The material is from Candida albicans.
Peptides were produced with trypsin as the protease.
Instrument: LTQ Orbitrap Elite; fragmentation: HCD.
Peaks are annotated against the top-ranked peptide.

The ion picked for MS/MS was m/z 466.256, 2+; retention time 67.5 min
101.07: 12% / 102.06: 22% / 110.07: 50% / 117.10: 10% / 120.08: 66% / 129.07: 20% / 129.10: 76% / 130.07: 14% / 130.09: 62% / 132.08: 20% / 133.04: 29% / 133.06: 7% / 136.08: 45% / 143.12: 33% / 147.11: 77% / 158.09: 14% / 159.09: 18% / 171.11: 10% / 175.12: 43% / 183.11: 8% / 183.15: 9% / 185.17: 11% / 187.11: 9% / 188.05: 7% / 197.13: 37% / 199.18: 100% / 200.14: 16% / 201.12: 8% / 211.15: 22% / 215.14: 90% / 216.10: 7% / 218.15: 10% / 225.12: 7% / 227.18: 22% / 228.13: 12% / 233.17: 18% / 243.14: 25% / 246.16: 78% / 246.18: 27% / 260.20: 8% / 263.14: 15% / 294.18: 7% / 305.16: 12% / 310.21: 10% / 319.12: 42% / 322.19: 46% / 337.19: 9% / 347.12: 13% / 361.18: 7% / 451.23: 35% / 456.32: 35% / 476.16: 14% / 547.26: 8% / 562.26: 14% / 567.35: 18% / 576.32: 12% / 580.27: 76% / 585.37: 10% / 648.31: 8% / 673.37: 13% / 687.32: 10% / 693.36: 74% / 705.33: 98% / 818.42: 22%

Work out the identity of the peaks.
175.12 y1 +R | 246.16 y2 +A | 361.18 y3 +D | 547.26 y4 +W | 648.31 y5 +T | 705.33 y6 +G | 818.42 y7 +L | 227.18 b2 +LL | 158.09 y1-NH3 | 687.32 y6-H2O | 199.18 a2 | 159.09 immonium W

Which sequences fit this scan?
LLGTWDAR
Match confidence: almost certain, 99%